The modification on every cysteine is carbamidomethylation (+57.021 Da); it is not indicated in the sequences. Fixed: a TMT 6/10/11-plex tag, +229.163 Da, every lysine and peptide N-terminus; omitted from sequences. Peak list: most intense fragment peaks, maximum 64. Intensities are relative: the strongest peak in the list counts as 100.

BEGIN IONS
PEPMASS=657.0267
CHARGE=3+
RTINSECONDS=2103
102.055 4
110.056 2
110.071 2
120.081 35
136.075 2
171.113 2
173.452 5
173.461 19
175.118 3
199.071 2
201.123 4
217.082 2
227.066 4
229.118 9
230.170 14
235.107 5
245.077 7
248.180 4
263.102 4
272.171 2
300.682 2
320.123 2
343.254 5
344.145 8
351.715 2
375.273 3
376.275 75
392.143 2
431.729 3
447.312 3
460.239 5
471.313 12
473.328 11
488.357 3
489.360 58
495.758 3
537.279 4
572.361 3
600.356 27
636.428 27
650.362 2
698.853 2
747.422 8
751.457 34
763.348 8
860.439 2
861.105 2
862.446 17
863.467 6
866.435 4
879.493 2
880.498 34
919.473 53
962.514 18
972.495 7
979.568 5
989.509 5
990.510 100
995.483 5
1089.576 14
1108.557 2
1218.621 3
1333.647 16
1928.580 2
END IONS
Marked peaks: 376.28 = y1 +K | 489.36 = y2 +L | 636.43 = y3 +F | 751.46 = y4 +D | 880.50 = y5 +E | 979.57 = y6 +V | 343.25 = b1 +L | 471.31 = b2 +Q | 600.36 = b3 +E | 747.42 = b4 +F | 862.45 = b5 +D | 919.47 = b6 +G | 990.51 = b7 +A | 1089.58 = b8 +V | 1218.62 = b9 +E | 1333.65 = b10 +D | 863.47 = y5-NH3 | 972.50 = b7-H2O | 572.36 = a3 | 962.51 = a7 | 171.11 = internal AV | 201.12 = internal VE-CO | 217.08 = internal ED-CO | 227.07 = internal ED-H2O | 229.12 = internal VE | 235.11 = internal FD-CO | 245.08 = internal ED | 263.10 = internal FD | 320.12 = internal FDG | 344.15 = internal VED | 392.14 = internal EFD | 102.06 = E immonium | 120.08 = F immonium | 230.17 = intact tag
Candidates, best first:
  LQEFDGAVEDFLK: firm
Modified residues: only the fixed ones
Monoisotopic mass: 1968.0610 Da
Precursor error: -1.4 ppm
Bond coverage: 12 of 12
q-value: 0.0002
Source protein: Tetratricopeptide repeat protein 16 (TTC16, Q8NEE8)
Residues: 298-310
Taxon: Homo sapiens

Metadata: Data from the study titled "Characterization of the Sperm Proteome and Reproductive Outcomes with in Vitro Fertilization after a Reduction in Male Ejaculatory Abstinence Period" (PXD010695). The sample was taken from Homo sapiens. The study asks why semen from a short ejaculatory abstinence gives better sperm quality and IVF outcomes. Normal men gave a semen sample after 3–7 days of abstinence and a second one after 1–3 hours, and sperm proteomes and protein lysine modifications were compared between the two abstinence periods. Protease: trypsin. Run on Orbitrap Fusion, fragmented with HCD.